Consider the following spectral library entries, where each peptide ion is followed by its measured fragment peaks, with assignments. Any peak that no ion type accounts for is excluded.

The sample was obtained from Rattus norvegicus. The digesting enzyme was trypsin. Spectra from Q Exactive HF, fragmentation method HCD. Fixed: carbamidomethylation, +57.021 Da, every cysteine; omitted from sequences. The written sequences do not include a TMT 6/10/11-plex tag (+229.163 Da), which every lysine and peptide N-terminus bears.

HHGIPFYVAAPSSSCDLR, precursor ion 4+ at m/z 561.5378
110.072	100	H immonium
120.081	7	F immonium
136.076	20	Y immonium
175.118	10	y_1
230.170	31	tag ion
281.158	10	b_3^2
288.203	32	y_2
308.169	9	int. HGI
337.699	15	b_4^2
408.191	12	int. PFY
459.762	31	b_6^2
461.206	12	y_8^2
532.291	10	b_7-H2O^2
532.792	12	b_7-H2O^2 M+1
541.294	51	b_7^2
590.826	21	b_8^2
626.341	11	b_9^2
674.394	45	b_4
737.324	16	y_6
824.358	20	y_7
921.409	35	y_8
Probability: 99%

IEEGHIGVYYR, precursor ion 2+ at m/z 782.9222
110.072	13	H immonium
112.088	9	R-NH3 immonium
136.076	11	Y immonium
158.093	8	y_1-NH3
175.119	74	y_1
230.171	100	tag ion
315.260	38	a_1
321.155	13	y_2-NH3
338.184	9	y_2
343.255	60	b_1
398.213	19	b_5^2
444.304	9	a_2
472.298	47	b_2
483.268	50	b_7^2
484.214	12	y_3-NH3
501.247	15	y_3
532.802	39	b_8^2
573.347	11	a_3
601.340	37	b_3
614.335	25	b_9^2
657.336	32	y_5
658.357	27	b_4
767.427	15	a_5
770.420	18	y_6
773.916	32	precursor-H2O^2
774.413	58	precursor-NH3^2
795.421	44	b_5
907.481	16	y_7
908.503	31	b_6
964.503	52	y_8
1064.594	19	b_8
1093.543	35	y_9
1222.585	60	y_10
1227.664	14	b_9
1390.714	19	b_10
Probability: 99%

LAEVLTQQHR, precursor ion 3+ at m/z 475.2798
101.072	14	Q immonium
110.072	30	H immonium
112.087	9	R-NH3 immonium
158.092	27	y_1-NH3
175.120	100	y_1
230.171	36	tag ion
312.178	19	y_2
335.177	5	y_5^2
343.256	7	b_1
414.293	18	b_2
440.238	14	y_3
543.337	82	b_3
568.295	27	y_4
642.403	61	b_4
652.323	7	y_5-NH3
669.345	57	y_5
755.482	11	b_5
782.425	15	y_6
Probability: 99%

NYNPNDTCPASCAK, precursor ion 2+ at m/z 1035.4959
230.171	40	tag ion
316.219	5	a_1
344.213	38	b_1
376.276	26	y_1
447.314	16	y_2
479.283	10	a_2
507.277	41	b_2
593.327	15	a_3
607.342	14	y_3
621.321	100	b_3
694.375	21	y_4
718.375	8	b_4
725.340	10	y_11^2
765.418	4	y_5
832.420	9	b_5
862.468	60	y_6
930.421	3	b_6-NH3
947.445	59	b_6
1022.493	17	y_7
1026.485	22	precursor-H2O^2
1026.983	72	precursor-NH3^2
1048.494	10	b_7
1123.547	57	y_8
1180.530	4	a_8
1191.501	3	b_8-NH3
1208.517	23	b_8
1238.588	11	y_9
1352.619	4	y_10
1376.611	6	b_10
1431.663	6	y_11-H2O
1449.672	56	y_11
1463.639	5	b_11
1546.696	3	y_12-NH3
1563.711	16	y_12
1623.678	4	b_12
1694.709	4	b_13
Probability: 99%